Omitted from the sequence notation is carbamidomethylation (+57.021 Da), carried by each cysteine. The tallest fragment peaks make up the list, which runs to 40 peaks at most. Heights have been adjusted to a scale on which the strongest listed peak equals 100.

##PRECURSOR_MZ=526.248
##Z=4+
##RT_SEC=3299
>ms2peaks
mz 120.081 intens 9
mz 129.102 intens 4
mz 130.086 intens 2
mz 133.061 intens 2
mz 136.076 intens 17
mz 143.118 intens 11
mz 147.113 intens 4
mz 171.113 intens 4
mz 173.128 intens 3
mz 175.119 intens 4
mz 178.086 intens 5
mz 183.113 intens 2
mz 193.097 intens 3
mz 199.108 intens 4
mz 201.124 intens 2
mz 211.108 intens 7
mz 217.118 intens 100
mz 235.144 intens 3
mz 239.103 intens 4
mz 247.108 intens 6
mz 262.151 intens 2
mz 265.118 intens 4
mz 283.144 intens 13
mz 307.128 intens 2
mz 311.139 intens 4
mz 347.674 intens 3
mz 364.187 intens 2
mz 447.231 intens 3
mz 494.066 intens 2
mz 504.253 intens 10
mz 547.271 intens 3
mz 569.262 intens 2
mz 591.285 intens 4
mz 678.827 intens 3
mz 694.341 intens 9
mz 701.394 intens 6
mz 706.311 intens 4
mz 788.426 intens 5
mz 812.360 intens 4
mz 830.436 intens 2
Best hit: EYAGLLHHM(+15.99)SLQDSGGQSR, highly likely, 90%
Monoisotopic mass: 2100.9647 Da; Share of listed intensity explained: 18%; Bonds covered: 6 of 18; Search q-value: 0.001; Protein: Tyrosine-protein kinase Fes/Fps (FES, P07332); Order not fixed by the main ion series: E1-Q12, G16-Q17
Fragment matches: 136.076 = imm. Y | 504.253 = y5 | 265.118 = a2 | 175.119 = y1 | 591.285 = y6 | 706.311 = y7 | 447.231 = y4 | 262.151 = y2 | 569.262 = b10-18^2

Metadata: Biological source: Homo sapiens. Experimental condition: strain: MOLM-14; material: cells; genotype: NRAS G12C; extract: multiplexed kinase inhibitor bead enrichment. Digestion: trypsin. For these measurements the instrument was Q Exactive HF and fragmentation was done by HCD.